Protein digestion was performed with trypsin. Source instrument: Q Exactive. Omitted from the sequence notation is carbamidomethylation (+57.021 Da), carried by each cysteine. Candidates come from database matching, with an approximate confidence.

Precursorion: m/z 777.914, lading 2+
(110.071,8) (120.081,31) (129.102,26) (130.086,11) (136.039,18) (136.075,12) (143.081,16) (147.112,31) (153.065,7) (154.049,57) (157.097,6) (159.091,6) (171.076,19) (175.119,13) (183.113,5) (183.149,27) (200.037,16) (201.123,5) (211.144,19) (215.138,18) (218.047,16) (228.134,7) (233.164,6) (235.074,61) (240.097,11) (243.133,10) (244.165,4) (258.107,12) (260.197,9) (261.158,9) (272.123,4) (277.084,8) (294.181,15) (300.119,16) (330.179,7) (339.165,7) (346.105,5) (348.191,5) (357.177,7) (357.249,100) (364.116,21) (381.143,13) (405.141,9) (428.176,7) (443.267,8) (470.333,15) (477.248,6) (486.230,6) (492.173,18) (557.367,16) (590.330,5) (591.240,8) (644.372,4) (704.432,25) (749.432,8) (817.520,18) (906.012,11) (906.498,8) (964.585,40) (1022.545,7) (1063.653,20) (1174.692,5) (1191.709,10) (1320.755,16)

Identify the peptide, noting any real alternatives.
SM[+15.9949]EQVFLFSLPIK (confident)

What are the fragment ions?
147.112 y1
260.197 y2
357.249 y3
470.333 y4
557.367 y5
704.432 y6
817.520 y7
964.585 y8
1063.653 y9
1191.709 y10
1320.755 y11
235.074 b2
364.116 b3
492.173 b4
591.240 b5
129.102 y1-H2O
130.086 y1-NH3
1174.692 y10-NH3
171.076 b2-CH4SO
300.119 b3-CH4SO
346.105 b3-H2O
428.176 b4-CH4SO
183.113 internal SL-H2O
183.149 internal LP-CO
201.123 internal SL
211.144 internal LP
228.134 internal QV
233.164 internal FL-CO
240.097 internal EQ-H2O
258.107 internal EQ
261.158 internal FL
277.084 internal M[+15.9949]E
330.179 internal LFS-H2O
339.165 internal EQV-H2O
348.191 internal LFS
357.177 internal EQV
405.141 internal M[+15.9949]EQ
120.081 F immonium

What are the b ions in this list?
b2, b3, b4 and b5.

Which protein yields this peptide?
Small ribosomal subunit protein uS5 (PANT1444_LOCUS16169, A0A7S0F1S5), residues 55 to 67; it is shared, with other genes numbering 1.

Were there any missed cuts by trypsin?
None present.